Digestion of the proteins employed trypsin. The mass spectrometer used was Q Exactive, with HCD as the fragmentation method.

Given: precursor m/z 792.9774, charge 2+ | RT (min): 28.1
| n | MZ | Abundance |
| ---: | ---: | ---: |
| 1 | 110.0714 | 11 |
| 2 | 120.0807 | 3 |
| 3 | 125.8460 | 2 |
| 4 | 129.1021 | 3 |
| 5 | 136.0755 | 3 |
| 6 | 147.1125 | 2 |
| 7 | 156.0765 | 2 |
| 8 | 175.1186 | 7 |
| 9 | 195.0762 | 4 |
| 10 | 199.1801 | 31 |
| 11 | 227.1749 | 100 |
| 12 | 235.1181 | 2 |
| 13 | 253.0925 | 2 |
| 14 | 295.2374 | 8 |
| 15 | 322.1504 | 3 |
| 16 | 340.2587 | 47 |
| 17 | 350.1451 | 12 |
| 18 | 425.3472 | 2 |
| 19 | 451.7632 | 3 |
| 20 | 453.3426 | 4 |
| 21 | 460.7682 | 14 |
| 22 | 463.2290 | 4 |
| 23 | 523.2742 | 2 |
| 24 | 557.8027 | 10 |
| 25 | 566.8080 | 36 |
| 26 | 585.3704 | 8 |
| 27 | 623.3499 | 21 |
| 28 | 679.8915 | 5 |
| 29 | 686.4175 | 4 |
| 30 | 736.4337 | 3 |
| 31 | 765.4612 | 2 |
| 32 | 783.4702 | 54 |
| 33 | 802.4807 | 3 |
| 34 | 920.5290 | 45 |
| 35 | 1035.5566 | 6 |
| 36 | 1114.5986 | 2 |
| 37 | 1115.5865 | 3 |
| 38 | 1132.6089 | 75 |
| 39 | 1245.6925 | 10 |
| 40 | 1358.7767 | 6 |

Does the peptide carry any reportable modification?
No, none to report.

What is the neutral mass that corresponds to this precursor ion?
1583.940 Da; that is (m/z − 1.00728) times 2.

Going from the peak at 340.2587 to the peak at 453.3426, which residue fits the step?
Here the gap is 113.0839, a match for leucine or isoleucine (L/I) with its residue mass of 113.0841.

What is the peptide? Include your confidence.
ILILPDHPTPLSLR - firm

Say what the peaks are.
b2: 227.1749
y10: 1132.6089
y7: 783.4702
b3: 340.2587
y8: 920.5290
y10++: 566.8080
a2: 199.1801
y11++: 623.3499
y8++: 460.7682
internal PDH: 350.1451
Imm-H: 110.0714
y10-H2O++: 557.8027
y11: 1245.6925
y5: 585.3704
y1: 175.1186
y12: 1358.7767
y9: 1035.5566
y12++: 679.8915
internal LPDH: 463.2290
y6: 686.4175
b4: 453.3426
y10-NH3: 1115.5865
y8-H2O++: 451.7632
y13++: 736.4337
b7: 802.4807
internal HP: 235.1181
a4: 425.3472
y10-H2O: 1114.5986
y7-H2O: 765.4612
internal DH: 253.0925